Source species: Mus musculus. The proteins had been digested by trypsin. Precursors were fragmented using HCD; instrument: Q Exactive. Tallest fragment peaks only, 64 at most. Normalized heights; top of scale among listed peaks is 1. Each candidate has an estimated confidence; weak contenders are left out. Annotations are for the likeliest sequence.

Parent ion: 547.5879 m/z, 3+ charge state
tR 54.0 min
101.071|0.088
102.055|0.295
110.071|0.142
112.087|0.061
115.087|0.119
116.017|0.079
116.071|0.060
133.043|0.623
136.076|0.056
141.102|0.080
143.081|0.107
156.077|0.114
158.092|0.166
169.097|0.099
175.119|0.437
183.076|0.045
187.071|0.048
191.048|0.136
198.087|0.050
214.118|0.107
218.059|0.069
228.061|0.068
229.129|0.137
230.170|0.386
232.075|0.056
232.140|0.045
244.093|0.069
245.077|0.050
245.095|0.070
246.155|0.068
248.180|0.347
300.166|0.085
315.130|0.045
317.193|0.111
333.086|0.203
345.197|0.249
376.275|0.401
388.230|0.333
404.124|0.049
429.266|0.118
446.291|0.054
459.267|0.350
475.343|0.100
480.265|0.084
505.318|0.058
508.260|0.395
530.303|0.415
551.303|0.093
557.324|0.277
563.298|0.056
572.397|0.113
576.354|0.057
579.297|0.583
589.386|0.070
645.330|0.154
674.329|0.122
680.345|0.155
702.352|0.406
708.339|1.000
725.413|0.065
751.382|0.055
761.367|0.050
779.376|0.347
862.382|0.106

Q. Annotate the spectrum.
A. 708.34 (b4), 133.04 (Imm-C(cam)), 579.30 (b3), 175.12 (y1), 530.30 (y6), 702.35 (y8), 508.26 (b2), 230.17 (cleaved tag), 459.27 (y5), 779.38 (b5), 388.23 (y4), 102.06 (Imm-E), 345.20 (b1), 333.09 (internal-C[Carbamidomethyl]GD), 158.09 (y1-NH3), 680.35 (a4), 645.33 (y7), 229.13 (y2-NH3), 115.09 (internal-AA-CO), 317.19 (y3), 214.12 (internal-AAA), 143.08 (internal-AA), 862.38 (y9), 551.30 (a3), 300.17 (y3-NH3), 480.27 (a2), 218.06 (internal-C[Carbamidomethyl]G), 244.09 (internal-GDA), 246.16 (y2), 112.09 (Imm-R-NH3), 136.08 (Imm-Y), 232.08 (internal-AC[Carbamidomethyl]), 751.38 (a5), 761.37 (b5-H2O), 404.12 (internal-AC[Carbamidomethyl]GD), 187.07 (internal-DA), 315.13 (internal-GDAA)

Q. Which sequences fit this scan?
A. [TMT6plex]-DYAEAC[Carbamidomethyl]GDAAAAAR (firm)